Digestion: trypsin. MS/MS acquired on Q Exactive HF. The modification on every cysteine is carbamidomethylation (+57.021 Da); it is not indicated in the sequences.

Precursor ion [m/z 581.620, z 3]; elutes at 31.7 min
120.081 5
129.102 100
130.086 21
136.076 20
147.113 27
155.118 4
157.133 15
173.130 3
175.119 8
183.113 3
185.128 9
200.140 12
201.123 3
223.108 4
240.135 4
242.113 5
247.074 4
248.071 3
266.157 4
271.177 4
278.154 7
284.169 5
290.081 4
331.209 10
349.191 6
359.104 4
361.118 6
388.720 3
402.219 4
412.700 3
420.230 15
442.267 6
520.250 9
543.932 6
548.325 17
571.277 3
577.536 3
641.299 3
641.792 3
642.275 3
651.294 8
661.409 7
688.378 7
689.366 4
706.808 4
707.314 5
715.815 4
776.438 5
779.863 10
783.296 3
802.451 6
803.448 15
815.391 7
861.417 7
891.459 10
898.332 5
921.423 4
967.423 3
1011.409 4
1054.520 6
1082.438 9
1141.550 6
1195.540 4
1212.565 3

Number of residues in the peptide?
Residues: 15.

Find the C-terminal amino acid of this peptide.
K (lysine).

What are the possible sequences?
1. LAKECSYDDIKAAMK - 99%

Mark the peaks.
129.10  y1-H2O
130.09  y1-NH3
136.08  imm. Y
147.11  y1
157.13  a2
185.13  b2
200.14  internal-AK
248.07  internal-CS
271.18  internal-KAA
278.15  y2
290.08  internal-EC
331.21  y6++
349.19  y3
388.72  y7++
402.22  y4-H2O
420.23  y4
442.27  b4
520.25  y13+++
548.33  y5
571.28  y10++
651.29  y11++
661.41  y6
706.81  y12-H2O++
707.31  y12-NH3++
715.82  y12++
776.44  y7
779.86  y13++
815.39  y14++
891.46  y8
967.42  b8
1054.52  y9
1082.44  b9
1141.55  y10
1195.54  b10